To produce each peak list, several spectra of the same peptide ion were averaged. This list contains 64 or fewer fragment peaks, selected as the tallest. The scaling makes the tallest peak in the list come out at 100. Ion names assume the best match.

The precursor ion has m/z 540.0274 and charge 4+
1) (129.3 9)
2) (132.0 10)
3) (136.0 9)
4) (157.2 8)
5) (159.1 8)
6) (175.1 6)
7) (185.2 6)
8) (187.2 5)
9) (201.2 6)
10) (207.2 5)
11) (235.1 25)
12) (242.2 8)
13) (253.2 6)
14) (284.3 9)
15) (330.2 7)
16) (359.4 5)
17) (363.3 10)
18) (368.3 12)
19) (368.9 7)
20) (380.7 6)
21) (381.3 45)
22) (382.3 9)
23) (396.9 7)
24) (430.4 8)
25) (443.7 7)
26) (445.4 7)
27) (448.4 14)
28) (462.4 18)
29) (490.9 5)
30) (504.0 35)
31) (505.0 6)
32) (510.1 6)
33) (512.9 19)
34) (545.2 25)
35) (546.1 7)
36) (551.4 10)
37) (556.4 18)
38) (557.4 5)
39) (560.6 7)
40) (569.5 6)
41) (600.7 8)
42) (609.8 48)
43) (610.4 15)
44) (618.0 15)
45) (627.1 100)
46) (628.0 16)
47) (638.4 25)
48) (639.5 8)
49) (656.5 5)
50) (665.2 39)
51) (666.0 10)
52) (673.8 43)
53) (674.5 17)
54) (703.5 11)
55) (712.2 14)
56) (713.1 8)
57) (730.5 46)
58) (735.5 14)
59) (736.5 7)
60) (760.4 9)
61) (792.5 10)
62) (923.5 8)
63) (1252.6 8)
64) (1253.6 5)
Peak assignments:
- b10++, 627.1
- y3, 381.3
- b8-H2O++, 504.0
- y6, 638.4
- b8++, 512.9
- b7++, 462.4
- b4, 556.4
- b11-H2O++, 674.5
- y12++ or b10-H2O++, 618.0
- y7, 735.5
- b12++, 712.2
- y7++, 368.3
- y5, 551.4
- y8, 792.5
- y3-H2O, 363.3
- imm. Y, 136.0
- y3 13C, 382.3
- b6 or b13++, 760.4
- y2, 284.3
- y6 13C, 639.5
- b10, 1252.6
- b7, 923.5
- y8++, 396.9
- y7 13C, 736.5
- b9++, 569.5
- b10 13C, 1253.6
- b4 13C, 557.4
Best hit: FRDHFGYTLDIGPSGIPHK, probability 99%
Intensity explained: 49%
Bonds covered: 11 of 18

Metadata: The sample was obtained from Zea mays. The technique used to fragment the peptides was HCD. The fragment scans are low resolution (about ±0.5 m/z).